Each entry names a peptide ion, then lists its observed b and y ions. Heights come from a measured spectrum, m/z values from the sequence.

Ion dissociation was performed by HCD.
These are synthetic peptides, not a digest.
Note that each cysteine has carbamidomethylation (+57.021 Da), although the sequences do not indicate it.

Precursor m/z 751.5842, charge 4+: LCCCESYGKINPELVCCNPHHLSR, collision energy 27
175.119 7 y1
262.151 6 y2
274.122 49 b2
373.706 5 y6++
375.235 8 y3
434.153 13 b3
510.743 4 y8++
512.294 12 y4
540.257 30 y13+++
579.722 6 b9++
590.759 14 y9++
636.265 8 b10++
640.293 17 y10++
649.353 5 y5
677.672 10 y17+++
693.286 8 b11++
696.835 26 y11++
723.226 5 b5
746.406 13 y6
761.037 11 y19+++
761.356 35 y12++
804.051 16 y20+++
809.883 89 y13++
857.395 34 y21+++
860.449 9 y7
866.904 30 y14++
910.738 100 y22+++
923.446 12 y15++
964.082 27 y23+++
987.493 4 y16++
1016.004 12 y17++
1020.479 8 y8
1180.510 21 y9
1271.522 7 b10
1279.578 6 y10
1385.565 7 b11
1392.662 4 y11

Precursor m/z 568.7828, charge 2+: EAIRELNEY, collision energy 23
182.081 100 y1
201.087 17 b2
311.124 25 y2
314.171 4 b3
356.703 1 b6++
413.725 9 b7++
425.167 26 y3
468.743 1 y7++
470.272 9 b4
478.246 52 b8++
504.261 1 y8++
538.251 3 y4
599.315 7 b5
667.293 3 y5
712.399 49 b6
823.394 21 y6
826.442 72 b7
936.479 19 y7
955.484 96 b8
1007.516 2 y8

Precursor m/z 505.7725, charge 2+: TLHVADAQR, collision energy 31
175.119 5 y1
215.139 4 b2
352.198 29 b3
374.215 14 y3
398.707 100 y7++
451.266 5 b4
455.249 5 y8++
489.242 7 y4
522.303 2 b5
560.279 47 y5
637.330 3 b6
659.347 46 y6
796.406 21 y7

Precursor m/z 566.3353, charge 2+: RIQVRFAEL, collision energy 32
132.102 19 y1
261.145 9 y2
270.192 8 b2
327.214 55 b5++
332.182 5 y3
398.251 18 b3
400.748 12 b6++
436.267 19 b7++
497.319 18 b4
500.788 100 b8++
635.351 10 y5
734.420 12 y6
862.478 55 y7
975.562 54 y8

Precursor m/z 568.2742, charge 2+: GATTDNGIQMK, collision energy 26
129.066 13 b2
147.113 24 y1
230.114 29 b3
278.153 34 y2
331.161 2 b4
406.212 29 y3
446.188 2 b5
453.721 15 y8++
504.245 55 y9++
519.296 8 y4
576.317 29 y5
690.360 46 y6
730.337 4 b8
805.387 100 y7
858.395 2 b9
906.435 85 y8
989.436 4 b10
1007.483 26 y9

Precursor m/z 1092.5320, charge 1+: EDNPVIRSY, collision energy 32
359.120 6 b3
425.214 4 y3
456.173 9 b4
555.241 7 b5
668.325 3 b6
734.420 12 y6
824.426 7 b7
848.462 100 y7
911.458 4 b8
963.489 6 y8

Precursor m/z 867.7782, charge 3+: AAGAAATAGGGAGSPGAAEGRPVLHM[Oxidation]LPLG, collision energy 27
143.081 5 b2
200.103 19 b3
271.140 32 b4
286.176 33 y3
342.177 48 b5
342.181 48 y6++
399.260 8 y4
413.214 22 b6
514.262 16 b7
546.296 3 y5
585.299 10 b8
699.342 4 b10
815.940 22 y16++
859.456 3 y17++
887.967 21 y18++
923.486 8 y19++
951.996 18 y20++
980.507 25 y21++
992.560 4 y9
1009.018 100 y22++
1044.536 58 y23++
1095.060 63 y24++
1130.579 38 y25++
1166.097 14 y26++
1205.682 5 y11
1230.127 4 y28++
1334.725 4 y12
1405.762 3 y13
1630.873 12 y16

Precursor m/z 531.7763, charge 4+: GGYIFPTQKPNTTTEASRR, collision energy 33
115.050 1 b2
175.119 7 y1
245.148 1 y4++
278.114 33 b3
378.195 1 y10+++
391.198 7 b4
410.717 1 y7++
420.893 2 y11+++
461.241 1 y8++
463.580 2 y12+++
489.289 2 y4
497.262 18 y13+++
518.263 4 y9++
529.613 100 y14+++
538.266 2 b5
545.290 1 b10++
566.789 64 y10++
578.636 50 y15+++
602.311 3 b11++
616.331 2 y16+++
618.332 1 y5
630.836 25 y11++
694.866 25 y12++
719.379 2 y6
745.390 39 y13++
793.916 36 y14++
867.450 2 y15++
1132.571 1 y10

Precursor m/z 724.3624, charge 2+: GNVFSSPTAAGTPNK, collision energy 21
147.113 2 y1
172.072 40 b2
261.156 1 y2
271.140 89 b3
358.208 48 y3
418.208 32 b4
428.730 2 y9++
459.256 7 y4
472.246 2 y10++
505.241 22 b5
515.762 1 y11++
516.278 19 y5
587.315 14 y6
589.296 20 y12++
592.273 26 b6
638.830 21 y13++
658.352 6 y7
689.325 1 b7
759.400 3 y8
790.373 1 b8
856.452 100 y9
861.410 4 b9
932.447 7 b10
943.484 56 y10
989.469 3 b11
1030.516 94 y11
1090.516 16 b12
1177.585 67 y12
1187.569 1 b13
1276.653 2 y13
1301.612 1 b14

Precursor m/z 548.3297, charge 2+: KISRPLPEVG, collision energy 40
175.108 50 y2
242.186 7 b2
291.690 7 b5++
304.150 2 y3
329.218 2 b3
348.232 15 b6++
396.758 24 b7++
401.203 32 y4
461.279 39 b8++
485.319 29 b4
510.814 3 b9++
514.287 1 y5
582.372 10 b5
611.340 5 y6
695.456 54 b6
792.509 4 b7
854.473 79 y8
921.552 100 b8
967.557 42 y9

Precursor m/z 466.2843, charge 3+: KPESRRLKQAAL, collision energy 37
132.102 15 y1
203.139 6 y2
226.155 1 b2
355.198 1 b3
402.235 1 y4
434.262 3 b7++
521.828 12 y9++
562.338 5 b9++
586.349 5 y10++
597.857 8 b10++
633.375 12 b11++
634.875 100 y11++
867.516 1 b7

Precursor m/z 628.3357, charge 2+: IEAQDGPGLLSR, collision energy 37
175.119 12 y1
243.134 65 b2
262.151 15 y2
314.171 10 b3
321.700 4 y6++
350.211 1 y7++
375.235 19 y3
442.230 1 b4
471.754 1 y9++
488.319 5 y4
545.341 7 y5
557.257 1 b5
642.393 27 y6
699.415 100 y7
768.352 1 b8
814.442 39 y8
942.500 12 y9
1013.537 31 y10
1142.580 7 y11

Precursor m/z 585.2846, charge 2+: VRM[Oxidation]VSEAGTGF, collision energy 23
166.086 37 y1
223.108 93 y2
256.177 2 b2
324.155 26 y3
381.177 21 y4
395.200 3 b7++
403.212 3 b3
423.711 13 b8++
452.214 21 y5
474.234 34 b9++
502.281 19 b4
502.745 32 b10++
581.257 5 y6
589.313 11 b5
668.289 8 y7
718.355 36 b6
767.357 1 y8
789.392 58 b7
846.414 50 b8
914.392 2 y9
947.461 100 b9
1004.483 42 b10

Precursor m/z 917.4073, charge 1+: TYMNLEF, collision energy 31
166.086 1 y1
265.118 79 b2
295.129 14 y2
396.159 27 b3
408.213 10 y3
510.202 65 b4
623.286 100 b5
653.296 10 y5
752.328 23 b6